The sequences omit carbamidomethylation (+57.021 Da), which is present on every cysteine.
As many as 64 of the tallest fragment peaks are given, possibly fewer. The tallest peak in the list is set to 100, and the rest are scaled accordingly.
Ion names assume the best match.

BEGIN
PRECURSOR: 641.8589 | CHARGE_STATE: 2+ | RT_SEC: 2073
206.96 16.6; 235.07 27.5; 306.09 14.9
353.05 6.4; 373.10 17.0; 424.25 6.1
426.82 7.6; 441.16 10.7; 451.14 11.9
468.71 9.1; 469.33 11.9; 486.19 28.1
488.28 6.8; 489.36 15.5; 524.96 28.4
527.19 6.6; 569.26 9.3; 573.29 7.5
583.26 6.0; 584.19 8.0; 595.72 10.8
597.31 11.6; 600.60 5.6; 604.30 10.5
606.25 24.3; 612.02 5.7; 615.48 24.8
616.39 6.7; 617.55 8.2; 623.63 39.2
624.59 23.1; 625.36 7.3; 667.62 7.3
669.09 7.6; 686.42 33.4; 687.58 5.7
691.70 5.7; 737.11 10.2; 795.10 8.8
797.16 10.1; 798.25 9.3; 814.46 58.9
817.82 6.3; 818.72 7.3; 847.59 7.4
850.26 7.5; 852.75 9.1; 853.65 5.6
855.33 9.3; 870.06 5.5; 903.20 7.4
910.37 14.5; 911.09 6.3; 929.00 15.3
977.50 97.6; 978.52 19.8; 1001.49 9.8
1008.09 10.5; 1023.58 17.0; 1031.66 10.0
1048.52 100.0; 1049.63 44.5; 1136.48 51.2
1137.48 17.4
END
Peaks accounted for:
- a2, 206.96
- b2, 235.07
- b3, 306.09
- y3, 373.10
- a4, 441.16
- b4-H2O, 451.14
- b4 or y4-NH3, 469.33
- y4, 486.19
- y8(2+), 489.36
- y9(2+), 524.96
- y10(2+), 606.25
- y5, 615.48
- y5 13C, 616.39
- y6, 686.42
- y6 13C, 687.58
- b7, 797.16
- y7, 814.46
- b8, 910.37
- y8, 977.50
- y8 13C, 978.52
- b9, 1023.58
- y9, 1048.52
- y9 13C, 1049.63
- b10, 1136.48
- b10 13C, 1137.48
Possible sequences: {"AYAYQAELLLK": "almost certain, 99%"}
Precursor mass error: +5.0 ppm; Explained intensity: 66%; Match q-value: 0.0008; Source protein: Uncharacterized protein (Tb09.160.5530, Q38EJ5); Protein positions: 135-145; Organism: Trypanosoma brucei; Neutral mass: 1281.703 Da; Order not shown by the fragments: none

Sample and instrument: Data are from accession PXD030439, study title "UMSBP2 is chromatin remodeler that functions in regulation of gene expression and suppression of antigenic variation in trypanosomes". Organism(s): Trypanosoma brucei. Sample details: material: cell lysate; treatment: affinity pull-down with TbUMSBP2 bait; extract: high-salt eluate, SDS-PAGE gel band, tryptic digest. The peptides come from proteins digested with trypsin. Fragmentation by CID; spectra measured on LTQ Orbitrap. Low-resolution MS/MS; allow 0.5 m/z on fragment masses.